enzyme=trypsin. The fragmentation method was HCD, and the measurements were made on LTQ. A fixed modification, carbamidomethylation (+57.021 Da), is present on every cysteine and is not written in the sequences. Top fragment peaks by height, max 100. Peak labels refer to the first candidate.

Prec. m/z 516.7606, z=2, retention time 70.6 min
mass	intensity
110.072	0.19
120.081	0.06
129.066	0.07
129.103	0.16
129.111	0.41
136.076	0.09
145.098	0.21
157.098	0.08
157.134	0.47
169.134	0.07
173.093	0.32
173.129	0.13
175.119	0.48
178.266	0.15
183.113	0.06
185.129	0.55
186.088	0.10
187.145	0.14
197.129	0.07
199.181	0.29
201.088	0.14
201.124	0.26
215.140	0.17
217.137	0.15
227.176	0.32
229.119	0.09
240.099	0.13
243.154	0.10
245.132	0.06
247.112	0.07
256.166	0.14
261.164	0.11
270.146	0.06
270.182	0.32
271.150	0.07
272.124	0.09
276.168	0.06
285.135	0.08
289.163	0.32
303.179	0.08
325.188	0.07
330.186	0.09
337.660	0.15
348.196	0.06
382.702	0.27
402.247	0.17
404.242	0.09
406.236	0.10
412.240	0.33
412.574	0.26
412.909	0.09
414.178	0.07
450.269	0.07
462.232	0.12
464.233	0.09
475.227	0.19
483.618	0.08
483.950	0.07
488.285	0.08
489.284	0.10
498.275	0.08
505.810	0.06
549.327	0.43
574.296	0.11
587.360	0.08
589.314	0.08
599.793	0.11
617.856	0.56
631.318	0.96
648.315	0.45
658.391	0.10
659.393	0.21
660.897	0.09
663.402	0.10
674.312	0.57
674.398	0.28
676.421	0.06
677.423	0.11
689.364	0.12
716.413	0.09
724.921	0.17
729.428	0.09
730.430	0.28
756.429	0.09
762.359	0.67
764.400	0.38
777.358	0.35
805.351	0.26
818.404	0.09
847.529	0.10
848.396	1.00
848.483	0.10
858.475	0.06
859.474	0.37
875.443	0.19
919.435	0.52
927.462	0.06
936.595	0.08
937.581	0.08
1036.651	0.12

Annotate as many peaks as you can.
y1 175.119, y3 402.247, y5 648.315, y6 777.358, y7 848.396, y8 919.435, b2 185.129, b3 256.166, a2 157.134, AAE internal 272.124

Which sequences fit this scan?
LAAEMDNLR
P(correct): 99%

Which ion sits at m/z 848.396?
You are looking at y7 at m/z 848.396, which corresponds to the last 7 residues (AEMDNLR), charge 1+.